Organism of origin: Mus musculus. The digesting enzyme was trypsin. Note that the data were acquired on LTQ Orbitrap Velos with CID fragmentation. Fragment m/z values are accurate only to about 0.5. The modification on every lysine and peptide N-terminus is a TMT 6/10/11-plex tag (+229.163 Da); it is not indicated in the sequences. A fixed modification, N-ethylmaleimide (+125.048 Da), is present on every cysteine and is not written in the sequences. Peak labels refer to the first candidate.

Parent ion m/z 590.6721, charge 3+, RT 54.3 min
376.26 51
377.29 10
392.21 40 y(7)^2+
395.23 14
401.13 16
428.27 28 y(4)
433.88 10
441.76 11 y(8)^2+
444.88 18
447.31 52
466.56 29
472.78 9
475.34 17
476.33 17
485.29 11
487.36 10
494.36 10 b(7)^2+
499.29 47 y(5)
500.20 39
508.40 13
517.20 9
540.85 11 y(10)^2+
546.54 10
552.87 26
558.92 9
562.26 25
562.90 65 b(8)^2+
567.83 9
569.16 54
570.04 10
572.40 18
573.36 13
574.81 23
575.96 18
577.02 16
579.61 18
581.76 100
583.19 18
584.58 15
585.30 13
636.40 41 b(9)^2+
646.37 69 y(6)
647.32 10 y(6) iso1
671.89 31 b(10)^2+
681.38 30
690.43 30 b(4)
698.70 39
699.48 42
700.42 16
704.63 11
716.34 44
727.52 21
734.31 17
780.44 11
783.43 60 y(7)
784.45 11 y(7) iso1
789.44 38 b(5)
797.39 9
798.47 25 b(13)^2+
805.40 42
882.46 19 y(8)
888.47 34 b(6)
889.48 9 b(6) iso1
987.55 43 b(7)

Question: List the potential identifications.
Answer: EPSFVVVHFAGPVR (confidence 99%)